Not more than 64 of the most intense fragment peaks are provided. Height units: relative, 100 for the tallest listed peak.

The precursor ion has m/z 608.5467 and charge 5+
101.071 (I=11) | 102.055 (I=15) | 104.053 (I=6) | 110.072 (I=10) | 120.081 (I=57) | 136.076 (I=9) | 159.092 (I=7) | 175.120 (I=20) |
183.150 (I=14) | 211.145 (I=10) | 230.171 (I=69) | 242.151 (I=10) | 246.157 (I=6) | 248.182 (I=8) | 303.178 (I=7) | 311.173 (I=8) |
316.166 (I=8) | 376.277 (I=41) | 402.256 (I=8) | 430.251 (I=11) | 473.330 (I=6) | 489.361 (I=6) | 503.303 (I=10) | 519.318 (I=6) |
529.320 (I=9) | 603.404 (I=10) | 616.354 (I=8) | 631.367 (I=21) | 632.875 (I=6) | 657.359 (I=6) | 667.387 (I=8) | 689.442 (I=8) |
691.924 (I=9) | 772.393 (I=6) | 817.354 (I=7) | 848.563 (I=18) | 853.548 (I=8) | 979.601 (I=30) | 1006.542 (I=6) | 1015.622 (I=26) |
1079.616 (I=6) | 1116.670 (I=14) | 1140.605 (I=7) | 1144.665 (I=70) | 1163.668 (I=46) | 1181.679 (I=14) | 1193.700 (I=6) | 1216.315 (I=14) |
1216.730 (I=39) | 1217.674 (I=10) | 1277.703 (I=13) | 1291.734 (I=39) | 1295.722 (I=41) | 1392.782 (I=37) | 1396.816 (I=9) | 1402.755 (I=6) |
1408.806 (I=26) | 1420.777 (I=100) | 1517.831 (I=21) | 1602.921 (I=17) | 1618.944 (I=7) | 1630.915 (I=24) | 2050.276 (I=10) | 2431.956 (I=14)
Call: [+229.1629]-EAVEK[+229.1629]EFEPLLNWM[+15.9949]K[+229.1629]DK[+229.1629] (confidence 75%); alternatively [+229.1629]-EAVEK[+229.1629]EFEPLLNW[+15.9949]MK[+229.1629]DK[+229.1629] (confidence 25%)
Species: Homo sapiens | Measured neutral mass: 3037.697 Da
Fragment annotation, assuming the first: y1 = 376.277 | y2 2+ = 246.157 | y3 = 848.563 | y5 = 1181.679 | y6 = 1295.722 | y7 = 1408.806 | y9 = 1618.944 | b2 = 430.251 | b3 = 529.320 | b5 = 1015.622 | b6 = 1144.665 | b7 = 1291.734 | b8 = 1420.777 | b9 = 1517.831 | b10 = 1630.915 | y5-H2O = 1163.668 | y6-H2O = 1277.703 | b8-H2O = 1402.755 | a2 = 402.256 | a6 = 1116.670 | a8 = 1392.782 | a10 = 1602.921 | int PL-CO = 183.150 | int PL = 211.145 | int EK[+229.1629]E = 616.354 | Imm-E = 102.055 | Imm-M = 104.053 | Imm-F = 120.081 | Imm-W = 159.092 | whole tag = 230.171

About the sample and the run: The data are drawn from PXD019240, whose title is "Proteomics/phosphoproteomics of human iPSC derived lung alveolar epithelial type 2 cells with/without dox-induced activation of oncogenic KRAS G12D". The biological source of the sample is Homo sapiens. Experimental condition: strain: iPSC line with NKX2-1 GFP and SFTPC tdTomato reporters; material: iPSC-derived alveolar epithelial type 2 cells; genotype: doxycycline-inducible KRAS G12D in AAVS1; extract: whole proteome; tmt mix: doxycycline vs vehicle. The peptides result from digestion with trypsin. The experiment used Q Exactive HF-X as its mass spectrometer. Fragments with a clear isotope pattern were recalculated as singly charged ions.